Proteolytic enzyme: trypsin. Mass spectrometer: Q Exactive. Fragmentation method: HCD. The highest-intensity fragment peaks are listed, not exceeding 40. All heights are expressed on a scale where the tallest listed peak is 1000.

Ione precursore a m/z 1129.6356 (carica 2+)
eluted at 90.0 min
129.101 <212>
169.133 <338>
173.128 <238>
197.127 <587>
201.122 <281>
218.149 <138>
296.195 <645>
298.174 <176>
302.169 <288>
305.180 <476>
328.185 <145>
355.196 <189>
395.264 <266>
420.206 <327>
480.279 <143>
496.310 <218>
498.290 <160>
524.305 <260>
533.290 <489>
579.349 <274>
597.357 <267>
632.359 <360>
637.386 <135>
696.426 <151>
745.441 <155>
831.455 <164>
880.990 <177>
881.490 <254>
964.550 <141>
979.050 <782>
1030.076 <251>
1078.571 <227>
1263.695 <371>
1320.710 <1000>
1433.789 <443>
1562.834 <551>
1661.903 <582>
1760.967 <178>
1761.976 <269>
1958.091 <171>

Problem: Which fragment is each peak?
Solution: 218.15: y2; 305.18: y3; 420.21: y4; 533.29: y5; 632.36: y6; 745.44: y7; 1078.57: y10; 1263.70: y12; 1320.71: y13; 1433.79: y14; 1562.83: y15; 1661.90: y16; 831.46: y16++; 1760.97: y17; 880.99: y17++; 979.05: y19++; 201.12: b2; 302.17: b3; 498.29: b5; 597.36: b6; 696.43: b7; 129.10: y1-H2O; 480.28: b5-H2O; 579.35: b6-H2O; 173.13: a2; 169.13: int. PV-CO; 197.13: int. PV; 296.20: int. PVV; 298.17: int. TPV; 328.19: int. VVE; 395.26: int. PVVV; 524.31: int. PVVVE; 637.39: int. PVVVEL; 881.49: y17++ isotope; 1761.98: y17 isotope

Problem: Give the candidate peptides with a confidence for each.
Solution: SLTPVVVELGGKDAFIVLDSAK 0.99

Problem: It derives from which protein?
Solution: Putative aldehyde dehydrogenase-like protein YHR039C (MSC7, P38694), residues 347 to 368.

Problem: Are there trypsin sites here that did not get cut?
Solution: 1 missed, following K12.

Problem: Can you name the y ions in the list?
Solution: y2, y3, y4, y5, y6, y7, y10, y12, y13, y14, y15, y16, y17 and y19.